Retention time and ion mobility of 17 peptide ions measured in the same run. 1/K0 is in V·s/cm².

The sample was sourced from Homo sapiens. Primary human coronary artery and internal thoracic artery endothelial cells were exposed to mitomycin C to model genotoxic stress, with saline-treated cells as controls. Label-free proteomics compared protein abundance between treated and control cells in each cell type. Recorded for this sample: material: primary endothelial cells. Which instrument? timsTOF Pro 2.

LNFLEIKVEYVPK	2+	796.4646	49.8	1.149
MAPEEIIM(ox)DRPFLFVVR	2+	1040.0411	56.5	1.273
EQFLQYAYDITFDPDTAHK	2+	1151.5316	54.0	1.306
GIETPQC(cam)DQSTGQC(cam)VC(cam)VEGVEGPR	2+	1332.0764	25.3	1.284
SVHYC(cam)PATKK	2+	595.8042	6.1	0.924
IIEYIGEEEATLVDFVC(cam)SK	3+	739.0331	60.0	1.016
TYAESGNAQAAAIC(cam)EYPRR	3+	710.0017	17.4	0.982
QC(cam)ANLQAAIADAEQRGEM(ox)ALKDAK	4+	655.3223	49.2	0.916
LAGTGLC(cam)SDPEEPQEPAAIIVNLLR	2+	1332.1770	62.4	1.373
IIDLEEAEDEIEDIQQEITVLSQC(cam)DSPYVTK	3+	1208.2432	63.9	1.148
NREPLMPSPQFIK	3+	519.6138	33.8	0.769
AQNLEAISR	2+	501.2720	13.0	0.833
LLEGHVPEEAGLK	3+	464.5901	22.3	0.804
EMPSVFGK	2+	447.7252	25.5	0.804
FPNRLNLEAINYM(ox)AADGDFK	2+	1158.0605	44.7	1.249
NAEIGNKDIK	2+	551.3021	7.8	0.907
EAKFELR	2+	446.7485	13.5	0.803